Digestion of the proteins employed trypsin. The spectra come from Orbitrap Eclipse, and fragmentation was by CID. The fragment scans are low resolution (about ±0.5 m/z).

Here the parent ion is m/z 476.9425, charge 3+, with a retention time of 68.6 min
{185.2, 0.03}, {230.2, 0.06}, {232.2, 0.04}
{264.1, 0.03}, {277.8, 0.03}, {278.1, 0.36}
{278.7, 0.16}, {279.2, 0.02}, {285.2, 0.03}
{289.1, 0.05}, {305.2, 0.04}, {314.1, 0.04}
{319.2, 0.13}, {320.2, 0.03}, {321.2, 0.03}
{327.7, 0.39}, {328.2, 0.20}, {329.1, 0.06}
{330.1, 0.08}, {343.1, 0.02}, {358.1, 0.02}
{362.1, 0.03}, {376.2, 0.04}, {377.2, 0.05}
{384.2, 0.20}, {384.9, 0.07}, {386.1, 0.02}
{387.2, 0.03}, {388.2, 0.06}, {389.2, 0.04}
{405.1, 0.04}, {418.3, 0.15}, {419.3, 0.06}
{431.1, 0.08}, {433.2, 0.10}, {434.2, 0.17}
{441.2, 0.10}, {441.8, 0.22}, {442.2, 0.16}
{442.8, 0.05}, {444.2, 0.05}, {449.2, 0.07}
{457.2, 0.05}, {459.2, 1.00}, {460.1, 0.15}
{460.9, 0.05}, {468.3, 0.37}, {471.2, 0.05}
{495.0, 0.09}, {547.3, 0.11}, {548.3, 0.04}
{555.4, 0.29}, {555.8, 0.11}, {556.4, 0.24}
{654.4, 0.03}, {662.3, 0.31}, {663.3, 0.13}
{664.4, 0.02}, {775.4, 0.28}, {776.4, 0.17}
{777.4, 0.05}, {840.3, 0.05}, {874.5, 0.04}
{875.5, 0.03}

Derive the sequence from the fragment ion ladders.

Taking the precursor at m/z 476.9425 with its charge of 3+, we get a neutral mass of 1427.806 Da.

The y ions, taken from the C-terminus, build up from water plus a proton (19.018):
y2 232.2: +213.2 = a gap that could be G + R, or N + V
y3 319.2: +87.0 = S
y4 434.2: +115.0 = D
y5 547.3: +113.1 = L/I
y6 662.3: +115.0 = D
y7 775.4: +113.1 = L/I
y8 874.5: +99.1 = V
Beyond the last y ion, up to the whole peptide (MH+): 554.3 = a gap that could be H + L/I, or S + Y, after taking off the terminal +304.21

Beginning at a proton (1.007), read the b ions from the N-terminus:
b1 418.3: +417.3 = L/I with the terminal +304.21
b2 555.4: +137.1 = H
b3 654.4: +99.0 = V

Putting the steps together: [+304.2071]-LHVLDLDS[213.2]. This is not a full sequence. L = Leu or Ile.

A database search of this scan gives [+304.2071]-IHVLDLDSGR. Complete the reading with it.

- GR: calculated 213.123, observed 213.2
Total: 1427.806 Da calculated, 1427.806 Da from the precursor.

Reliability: 0.99
Fragment matches: 232.2 is y2; 278.1 is b2 2+; 319.2 is y3; 327.7 is b3 2+; 384.2 is b4 2+; 388.2 is y7 2+; 418.3 is b1; 434.2 is y4; 441.8 is b5 2+; 547.3 is y5; 548.3 is y5 M+1; 555.4 is b2; 555.8 is b7 2+; 654.4 is b3; 662.3 is y6; 663.3 is y6 M+1; 775.4 is y7; 776.4 is y7 M+1; 874.5 is y8; 875.5 is y8 M+1